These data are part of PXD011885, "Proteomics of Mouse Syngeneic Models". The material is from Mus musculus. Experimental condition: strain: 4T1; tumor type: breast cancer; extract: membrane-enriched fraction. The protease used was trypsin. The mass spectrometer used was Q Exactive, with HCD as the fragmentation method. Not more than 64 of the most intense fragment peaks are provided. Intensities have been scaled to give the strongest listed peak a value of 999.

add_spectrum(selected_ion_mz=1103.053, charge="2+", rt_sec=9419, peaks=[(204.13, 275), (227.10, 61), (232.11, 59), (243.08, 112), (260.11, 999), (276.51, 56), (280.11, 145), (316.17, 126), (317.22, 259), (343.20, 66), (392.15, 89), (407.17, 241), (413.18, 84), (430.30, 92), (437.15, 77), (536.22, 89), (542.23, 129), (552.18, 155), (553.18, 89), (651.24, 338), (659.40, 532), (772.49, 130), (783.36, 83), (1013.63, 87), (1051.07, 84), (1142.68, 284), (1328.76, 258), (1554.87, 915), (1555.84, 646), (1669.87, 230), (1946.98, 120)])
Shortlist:
1. VC[Carbamidomethyl]FEDPEWEQLITQLLGK	near certain, 99%
Calculated monoisotopic mass: 2204.0824 Da; Explained intensity: 77%; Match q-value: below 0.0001; Protein's organism: Mus musculus; Order not fixed by the main ion series: V1-C2, P6-E7, Q10-L11, T13-Q14, G17-K18
Labelled peaks: 204.13 y2, 317.22 y3, 430.30 y4, 659.40 y6, 772.49 y7, 1013.63 y9, 1142.68 y10, 1328.76 y11, 1554.87 y13, 1669.87 y14, 260.11 b2, 407.17 b3, 536.22 b4, 651.24 b5, 232.11 a2, 227.10 int(PE), 343.20 int(ITQ), 413.18 int(PEW), 437.15 int(C[Carbamidomethyl]FE), 542.23 int(PEWE), 783.36 int(PEWEQL)